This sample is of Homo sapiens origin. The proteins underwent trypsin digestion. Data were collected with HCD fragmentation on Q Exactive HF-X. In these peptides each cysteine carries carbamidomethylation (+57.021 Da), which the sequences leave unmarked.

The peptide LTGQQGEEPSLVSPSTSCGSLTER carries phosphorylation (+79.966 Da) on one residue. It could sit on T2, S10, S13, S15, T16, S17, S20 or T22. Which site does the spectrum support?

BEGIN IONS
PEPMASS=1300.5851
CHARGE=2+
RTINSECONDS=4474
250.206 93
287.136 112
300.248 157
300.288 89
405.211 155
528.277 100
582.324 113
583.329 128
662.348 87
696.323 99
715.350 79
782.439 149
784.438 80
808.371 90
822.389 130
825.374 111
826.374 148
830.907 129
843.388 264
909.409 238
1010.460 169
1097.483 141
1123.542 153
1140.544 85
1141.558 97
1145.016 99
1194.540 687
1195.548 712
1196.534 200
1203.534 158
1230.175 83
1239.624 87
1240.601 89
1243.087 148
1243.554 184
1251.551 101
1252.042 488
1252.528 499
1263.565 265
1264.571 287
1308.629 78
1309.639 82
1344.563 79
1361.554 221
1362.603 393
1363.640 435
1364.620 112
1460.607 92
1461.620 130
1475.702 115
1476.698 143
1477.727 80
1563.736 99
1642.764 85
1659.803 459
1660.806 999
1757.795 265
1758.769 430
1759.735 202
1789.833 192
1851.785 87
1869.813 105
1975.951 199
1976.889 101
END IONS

A modification at S13 accounts for y10 at 1097.483 and y11 at 1194.540, whereas one at S15 does not. The assignment to S13 agrees with b12 at 1239.624, y12 at 1361.554 and y13 at 1460.607, while the assignment to S10 does not. y10 at 1097.483 and y11 at 1194.540 will fit S13 but will not fit T16. LTGQQGEEPSLVS[+79.9663]PSTSCGSLTER, modified at S13.

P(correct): 99%
Marked peaks:
y3 +TER 405.211
y6 +GSL 662.348
y7 +C 822.389
y8 +S 909.409
y9 +T 1010.460
y10 +S 1097.483
y11 +P 1194.540
y12 +S[+79.9663] 1361.554
y13 +V 1460.607
y16 +PSL 1757.795
b5 528.277
b8 +GEE 843.388
b11 +PSL 1140.544
b12 +V 1239.624
y2-NH3 287.136
y12-H3PO4 1263.565
y14-H3PO4 1475.702
y16-H3PO4 1659.803
y17-NH3 1869.813
b7-H2O 696.323
b8-H2O 825.374
b8-NH3 826.374
b11-NH3 1123.542
b13-H3PO4 1308.629
y11 isotope 1195.548
y12-H3PO4 isotope 1264.571
b13-H3PO4 isotope 1309.639
y13 isotope 1461.620
y14-H3PO4 isotope 1476.698